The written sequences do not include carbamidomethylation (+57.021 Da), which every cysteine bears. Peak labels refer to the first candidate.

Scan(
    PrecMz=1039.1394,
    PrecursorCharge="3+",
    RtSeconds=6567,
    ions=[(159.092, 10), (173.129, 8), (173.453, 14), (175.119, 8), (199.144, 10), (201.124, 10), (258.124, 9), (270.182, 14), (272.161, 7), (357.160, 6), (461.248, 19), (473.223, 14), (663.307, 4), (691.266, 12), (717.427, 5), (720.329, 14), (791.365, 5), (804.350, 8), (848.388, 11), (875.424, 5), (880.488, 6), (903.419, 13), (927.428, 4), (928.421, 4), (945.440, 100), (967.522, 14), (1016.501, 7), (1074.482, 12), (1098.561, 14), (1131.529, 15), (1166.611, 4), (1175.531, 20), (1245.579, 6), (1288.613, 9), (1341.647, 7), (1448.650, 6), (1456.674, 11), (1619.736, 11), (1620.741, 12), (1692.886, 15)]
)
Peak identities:
945.440,y11
1175.531,y13
461.248,y5
1131.529,b9
473.223,y11++
720.329,y8
903.419,b7
691.266,b5
1074.482,y12
848.388,y10
1288.613,y14
175.119,y1
804.350,b6
1016.501,b8
1448.650,y15
1245.579,b11
875.424,a7
791.365,y9
663.307,y7
927.428,y11-H2O
928.421,y11-NH3
Peptide matches:
- QRMCDLVLDGGFGAFCLTEPGAGSDASAGR (99%)
Mods: only the fixed ones | Monoisotopic mass: 3114.3957 Da | Cleavages seen: 17 of 29 | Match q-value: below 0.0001 | Order taken from the database: Q1-D5, F12-F15, S24-D25, A26-G29
Likely also present: TVAWYDNEMSYTSQLIR/2 at m/z 1038.99, with b2 201.124, b3 272.161, y6 717.427, y7 880.488, y8 967.522, y9 1098.561, y11 1341.647, y12 1456.674, y13 1619.736

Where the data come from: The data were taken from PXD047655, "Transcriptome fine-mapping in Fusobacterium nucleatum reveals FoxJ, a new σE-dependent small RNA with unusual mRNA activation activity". The sample was sourced from Fusobacterium nucleatum subsp. nucleatum ATCC 23726. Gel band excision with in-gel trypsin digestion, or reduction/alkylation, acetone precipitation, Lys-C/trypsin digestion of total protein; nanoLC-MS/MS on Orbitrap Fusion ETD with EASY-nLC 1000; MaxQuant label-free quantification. Recorded for this sample: strain: ATCC 23726; material: cells; genome: NZ_CP028109.1. Proteins were subjected to digestion with trypsin. MS instrument: Orbitrap Fusion | fragmentation: HCD.